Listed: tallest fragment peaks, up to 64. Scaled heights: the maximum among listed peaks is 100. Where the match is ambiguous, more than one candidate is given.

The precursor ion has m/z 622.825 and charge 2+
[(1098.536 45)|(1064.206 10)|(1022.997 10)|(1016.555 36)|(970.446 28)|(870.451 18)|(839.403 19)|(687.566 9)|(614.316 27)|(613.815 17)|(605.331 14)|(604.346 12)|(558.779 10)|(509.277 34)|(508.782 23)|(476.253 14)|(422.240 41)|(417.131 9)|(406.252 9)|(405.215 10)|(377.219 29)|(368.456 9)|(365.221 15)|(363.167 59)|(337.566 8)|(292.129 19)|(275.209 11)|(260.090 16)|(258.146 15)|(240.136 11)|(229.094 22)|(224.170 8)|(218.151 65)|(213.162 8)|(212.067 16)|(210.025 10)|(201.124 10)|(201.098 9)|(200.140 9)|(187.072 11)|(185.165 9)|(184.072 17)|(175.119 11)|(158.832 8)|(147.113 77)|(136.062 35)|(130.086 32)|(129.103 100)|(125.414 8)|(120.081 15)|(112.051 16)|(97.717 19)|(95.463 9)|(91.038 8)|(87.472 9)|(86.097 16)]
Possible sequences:
  NNPERVEMKK - 90%
Modifications: none | Molecular formula: C51H89N17O17S | Theoretical neutral mass: 1243.6343 Da | Matched intensity: 41% | Protein match: Large ribosomal subunit protein bL33A (rpmG1, P66227) | Protein positions: 25-34 | Organism: Staphylococcus aureus | Observed mass: 1243.635 Da | Stretches of unproven order: P3-E7
Peak identities:
147.113 y1
275.209 y2
406.252 y3
1016.555 y8
508.782 y8^2+
229.094 b2
839.403 b7
970.446 b8
1098.536 b9
129.103 y1-H2O
130.086 y1-NH3
212.067 b2-NH3
201.098 a2
613.815 parent-H2O^2+
614.316 parent-NH3^2+

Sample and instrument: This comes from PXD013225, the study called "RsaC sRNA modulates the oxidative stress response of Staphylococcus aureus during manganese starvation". The biological source of the sample is Staphylococcus aureus. Experimental condition: material: cytoplasmic proteins; method: label-free nanoLC-MS/MS. Proteolysis was carried out with trypsin.